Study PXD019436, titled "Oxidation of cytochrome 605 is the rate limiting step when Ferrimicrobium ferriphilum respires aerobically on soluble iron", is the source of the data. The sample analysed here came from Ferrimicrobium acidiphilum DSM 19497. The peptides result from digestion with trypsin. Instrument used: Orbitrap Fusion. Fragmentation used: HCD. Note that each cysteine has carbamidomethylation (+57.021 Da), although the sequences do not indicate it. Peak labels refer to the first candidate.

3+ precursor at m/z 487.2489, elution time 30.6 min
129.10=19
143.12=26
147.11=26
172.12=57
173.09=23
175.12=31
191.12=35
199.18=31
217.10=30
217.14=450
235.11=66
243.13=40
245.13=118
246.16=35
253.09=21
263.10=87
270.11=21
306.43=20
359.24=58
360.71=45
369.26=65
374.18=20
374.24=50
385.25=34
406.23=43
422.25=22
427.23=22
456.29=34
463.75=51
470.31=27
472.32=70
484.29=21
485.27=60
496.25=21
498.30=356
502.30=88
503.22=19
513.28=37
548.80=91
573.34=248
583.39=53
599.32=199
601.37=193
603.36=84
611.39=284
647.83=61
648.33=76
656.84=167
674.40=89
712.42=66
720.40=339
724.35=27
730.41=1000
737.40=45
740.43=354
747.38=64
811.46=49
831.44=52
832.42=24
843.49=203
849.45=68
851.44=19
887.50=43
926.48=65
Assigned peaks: {"599.32": "y11^2+", "656.84": "y12^2+", "548.80": "y10^2+", "674.40": "y6", "263.10": "b2", "603.36": "y5", "648.33": "y12-18^2+ iso1", "235.11": "a2", "926.48": "y8", "647.83": "y12-18^2+", "463.75": "y8^2+", "811.46": "y7", "406.23": "y7^2+", "513.28": "y9^2+", "456.29": "y4", "385.25": "y3", "175.12": "y1"}
Match: FDTAVDHAFAPLR, probability 0.99
PTMs: none
Error: -0.5 ppm
Matched intensity: 20%
Backbone bonds with an ion: 11 of 12
Organism: Ferrimicrobium acidiphilum